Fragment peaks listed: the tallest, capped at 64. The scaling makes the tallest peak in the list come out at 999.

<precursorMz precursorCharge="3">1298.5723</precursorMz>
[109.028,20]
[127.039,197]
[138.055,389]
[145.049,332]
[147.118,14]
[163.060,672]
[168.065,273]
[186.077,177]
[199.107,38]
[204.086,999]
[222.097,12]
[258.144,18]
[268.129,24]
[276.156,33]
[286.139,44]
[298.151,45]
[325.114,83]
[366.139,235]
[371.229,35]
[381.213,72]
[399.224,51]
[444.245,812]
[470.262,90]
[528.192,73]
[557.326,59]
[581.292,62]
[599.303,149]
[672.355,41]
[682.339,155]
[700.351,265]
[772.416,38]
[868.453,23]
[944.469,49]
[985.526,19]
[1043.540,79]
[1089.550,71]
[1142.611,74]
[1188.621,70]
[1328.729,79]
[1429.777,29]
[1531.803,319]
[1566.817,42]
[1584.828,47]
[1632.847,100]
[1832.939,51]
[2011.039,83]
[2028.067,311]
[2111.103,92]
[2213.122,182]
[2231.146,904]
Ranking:
1. TPSIAETPFVVN(HexNAc2Hex9)NTIPAEK as its M+1 isotope (prob. 90%)
Elemental formula: C161H262N24O85
Calculated monoisotopic mass: 3891.6917 Da
Bonds covered: 13 of 18
Neutral mass: 3892.695 Da (M+1 peak)
Annotation:
  276.156 y(2)+
  444.245 y(4)+
  557.326 y(5)+
  772.416 y(7)+
  985.526 y(9)+
  1328.729 y(12)+
  1429.777 y(13)+
  199.107 b(2)+
  286.139 b(3)+
  399.224 b(4)+
  470.262 b(5)+
  599.303 b(6)+
  700.351 b(7)+
  944.469 b(9)+
  1043.540 b(10)+
  1142.611 b(11)+
  1584.828 b(15)+
  868.453 y(8)-H2O+
  268.129 b(3)-H2O+
  381.213 b(4)-H2O+
  581.292 b(6)-H2O+
  682.339 b(7)-H2O+
  1566.817 b(15)-H2O+
  258.144 a(3)+
  371.229 a(4)+
  672.355 a(7)+
  138.055 oxonium HexNAc fragment
  168.065 oxonium HexNAc-2H2O
  186.077 oxonium HexNAc-H2O
  204.086 oxonium HexNAc
  366.139 oxonium HexHexNAc
  528.192 oxonium Hex2HexNAc
  2028.067 Y0+
  2231.146 Y1+

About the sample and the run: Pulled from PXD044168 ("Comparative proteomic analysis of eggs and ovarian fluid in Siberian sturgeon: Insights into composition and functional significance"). Origin (species): Acipenser baerii. The proteins underwent trypsin digestion. Analysis was carried out on Orbitrap Exploris 480.